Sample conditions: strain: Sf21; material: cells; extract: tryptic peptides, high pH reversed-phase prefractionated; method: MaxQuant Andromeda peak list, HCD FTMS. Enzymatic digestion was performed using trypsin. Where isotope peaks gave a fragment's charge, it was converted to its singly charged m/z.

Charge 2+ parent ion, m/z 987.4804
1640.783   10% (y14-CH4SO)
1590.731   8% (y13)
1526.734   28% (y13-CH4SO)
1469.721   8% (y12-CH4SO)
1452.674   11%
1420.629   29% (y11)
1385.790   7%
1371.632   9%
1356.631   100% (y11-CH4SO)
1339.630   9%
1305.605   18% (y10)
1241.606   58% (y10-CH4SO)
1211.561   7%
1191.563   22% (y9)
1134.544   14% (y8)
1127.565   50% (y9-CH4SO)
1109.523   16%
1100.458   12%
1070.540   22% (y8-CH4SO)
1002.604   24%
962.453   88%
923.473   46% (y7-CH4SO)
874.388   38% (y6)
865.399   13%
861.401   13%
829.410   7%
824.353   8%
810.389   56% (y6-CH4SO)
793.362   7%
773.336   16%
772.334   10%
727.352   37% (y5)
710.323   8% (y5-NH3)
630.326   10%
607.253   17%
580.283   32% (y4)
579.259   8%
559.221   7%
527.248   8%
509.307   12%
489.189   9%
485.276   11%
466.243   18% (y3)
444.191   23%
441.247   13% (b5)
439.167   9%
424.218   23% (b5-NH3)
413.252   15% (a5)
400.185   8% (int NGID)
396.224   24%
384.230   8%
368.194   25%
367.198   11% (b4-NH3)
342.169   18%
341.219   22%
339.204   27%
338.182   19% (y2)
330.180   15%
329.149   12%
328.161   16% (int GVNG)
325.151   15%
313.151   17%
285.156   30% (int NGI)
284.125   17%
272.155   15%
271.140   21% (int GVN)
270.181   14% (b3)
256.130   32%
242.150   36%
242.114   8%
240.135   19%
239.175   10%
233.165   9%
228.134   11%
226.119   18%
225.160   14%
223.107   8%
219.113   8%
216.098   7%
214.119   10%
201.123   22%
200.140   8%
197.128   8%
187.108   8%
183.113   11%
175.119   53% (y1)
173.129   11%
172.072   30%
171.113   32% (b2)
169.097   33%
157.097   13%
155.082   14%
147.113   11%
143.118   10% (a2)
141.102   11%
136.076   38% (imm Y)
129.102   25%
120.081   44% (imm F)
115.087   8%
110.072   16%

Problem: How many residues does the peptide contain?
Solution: 17 residues long.

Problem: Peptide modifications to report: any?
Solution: Yes, oxidation on M12.

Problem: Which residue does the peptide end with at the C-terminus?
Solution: The residue is arginine (R).

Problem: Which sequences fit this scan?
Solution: IGVNGIDNGFIM[Oxidation]FNQYR, firm, 99%

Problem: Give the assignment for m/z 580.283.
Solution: m/z 580.283 represents y4, namely the last 4 residues (NQYR), charge 1+.

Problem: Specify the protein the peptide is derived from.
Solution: Acyl-coenzyme A oxidase (LOC118266912, A0A9R0D114, Spodoptera frugiperda), residues 253 to 269; the same sequence is also encoded elsewhere (other genes: 1).

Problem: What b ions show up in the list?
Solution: b2, b3 and b5.

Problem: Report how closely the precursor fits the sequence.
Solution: The calculated value is m/z 987.4805, and the resulting error is -0.1 ppm.